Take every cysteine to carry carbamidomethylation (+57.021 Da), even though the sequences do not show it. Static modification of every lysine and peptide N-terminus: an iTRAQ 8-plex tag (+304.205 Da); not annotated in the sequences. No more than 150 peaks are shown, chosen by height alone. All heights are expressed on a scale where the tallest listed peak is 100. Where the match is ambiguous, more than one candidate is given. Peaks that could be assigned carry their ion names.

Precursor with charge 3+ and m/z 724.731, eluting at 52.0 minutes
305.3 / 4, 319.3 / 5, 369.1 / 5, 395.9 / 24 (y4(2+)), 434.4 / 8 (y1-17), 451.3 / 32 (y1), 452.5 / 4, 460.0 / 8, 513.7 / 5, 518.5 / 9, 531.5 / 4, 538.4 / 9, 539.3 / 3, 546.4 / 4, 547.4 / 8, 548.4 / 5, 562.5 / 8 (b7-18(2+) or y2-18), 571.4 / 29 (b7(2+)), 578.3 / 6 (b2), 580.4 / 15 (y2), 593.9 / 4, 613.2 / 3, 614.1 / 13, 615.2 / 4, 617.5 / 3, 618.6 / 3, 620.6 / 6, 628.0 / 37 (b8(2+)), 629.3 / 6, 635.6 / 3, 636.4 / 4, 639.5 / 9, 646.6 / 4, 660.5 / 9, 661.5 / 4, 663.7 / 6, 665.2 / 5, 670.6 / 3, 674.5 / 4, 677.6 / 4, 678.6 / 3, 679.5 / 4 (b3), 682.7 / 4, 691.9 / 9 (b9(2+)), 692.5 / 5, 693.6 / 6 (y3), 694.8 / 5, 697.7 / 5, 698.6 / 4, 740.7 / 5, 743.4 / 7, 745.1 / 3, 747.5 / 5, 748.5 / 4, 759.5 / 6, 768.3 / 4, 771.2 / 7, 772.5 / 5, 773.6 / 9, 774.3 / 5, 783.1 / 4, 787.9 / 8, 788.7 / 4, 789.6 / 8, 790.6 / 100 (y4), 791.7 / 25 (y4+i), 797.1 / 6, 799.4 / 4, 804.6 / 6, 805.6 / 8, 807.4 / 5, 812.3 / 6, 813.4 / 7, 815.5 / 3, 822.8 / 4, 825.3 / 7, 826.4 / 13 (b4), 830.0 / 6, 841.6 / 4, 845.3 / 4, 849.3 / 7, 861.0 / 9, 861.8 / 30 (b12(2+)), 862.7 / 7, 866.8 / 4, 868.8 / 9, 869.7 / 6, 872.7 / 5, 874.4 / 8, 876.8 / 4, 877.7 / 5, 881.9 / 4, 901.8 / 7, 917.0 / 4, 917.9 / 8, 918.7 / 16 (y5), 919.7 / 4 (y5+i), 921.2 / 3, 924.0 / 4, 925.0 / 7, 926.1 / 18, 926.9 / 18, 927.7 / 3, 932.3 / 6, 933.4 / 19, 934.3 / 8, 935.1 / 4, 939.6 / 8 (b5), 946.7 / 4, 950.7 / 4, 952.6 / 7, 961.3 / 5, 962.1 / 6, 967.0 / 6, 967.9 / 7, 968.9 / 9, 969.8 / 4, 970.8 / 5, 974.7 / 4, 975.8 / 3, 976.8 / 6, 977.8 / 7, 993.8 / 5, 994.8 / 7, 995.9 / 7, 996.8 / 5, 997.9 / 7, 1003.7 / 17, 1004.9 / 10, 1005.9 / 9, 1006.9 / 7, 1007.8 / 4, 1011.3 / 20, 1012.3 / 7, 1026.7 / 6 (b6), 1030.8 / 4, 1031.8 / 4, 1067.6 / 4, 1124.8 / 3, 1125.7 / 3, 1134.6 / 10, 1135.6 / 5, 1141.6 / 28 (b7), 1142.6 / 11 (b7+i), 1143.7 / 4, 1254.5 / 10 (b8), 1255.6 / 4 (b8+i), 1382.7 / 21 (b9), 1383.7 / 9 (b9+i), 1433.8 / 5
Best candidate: CLTM[Oxidation]LSDIQPLEK
Conf.: very strong
Other candidates: -
Mods: oxidation on M4; Calculated monoisotopic mass: 2171.1791 Da; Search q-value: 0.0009; Precursor neutral mass: 2171.171 Da

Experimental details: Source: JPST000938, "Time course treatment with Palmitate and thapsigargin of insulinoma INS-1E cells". Sample from Rattus rattus. Sample conditions: material: INS-1E insulinoma cells; strain: INS-1E. The protease here was trypsin. Recorded with CID fragmentation (instrument: LTQ Orbitrap Velos). Fragment tolerance: 0.5 m/z.